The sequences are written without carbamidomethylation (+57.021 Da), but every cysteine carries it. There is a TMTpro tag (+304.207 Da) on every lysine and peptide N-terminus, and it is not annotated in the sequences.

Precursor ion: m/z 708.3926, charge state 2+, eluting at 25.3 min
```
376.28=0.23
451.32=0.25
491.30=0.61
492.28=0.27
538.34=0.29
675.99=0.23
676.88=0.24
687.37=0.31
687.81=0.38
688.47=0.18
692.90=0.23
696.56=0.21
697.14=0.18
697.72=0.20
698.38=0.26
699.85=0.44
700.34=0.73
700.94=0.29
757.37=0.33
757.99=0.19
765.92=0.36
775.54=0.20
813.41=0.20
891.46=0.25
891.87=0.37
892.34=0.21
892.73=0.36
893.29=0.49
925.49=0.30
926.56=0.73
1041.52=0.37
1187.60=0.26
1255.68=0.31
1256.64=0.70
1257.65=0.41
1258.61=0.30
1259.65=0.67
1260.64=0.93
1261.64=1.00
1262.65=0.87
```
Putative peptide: ADLNCSK (confidence 98%)
PTMs: only the fixed ones
Precursor mass error: -2.0 ppm
Residues whose order the peaks leave open: L3-N4
Assigned peaks: 491.30 = b2, 925.49 = y5, 538.34 = y2, 698.38 = y3, 451.32 = y1, 376.28 = b1

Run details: The biological source of the sample is Homo sapiens. Sample details: strain: Ramos; material: cells; extract: streptavidin enrichment of probe-labelled proteins (protein-directed ABPP); method: TMT multiplex, MS3, Orbitrap; multiplexed conditions: DMSO or competitors FWG-1A, FWG-1B, FWG-2A, FWG-2B (50 µM, 3 h) followed by alkyne probes FWG-3A, FWG-3B, FWG-4A, FWG-4B (10 µM, 1 h); fraction: 07. Digestion was done with trypsin. The method of fragmentation was CID. MS2 resolution: low (0.5 m/z tolerance).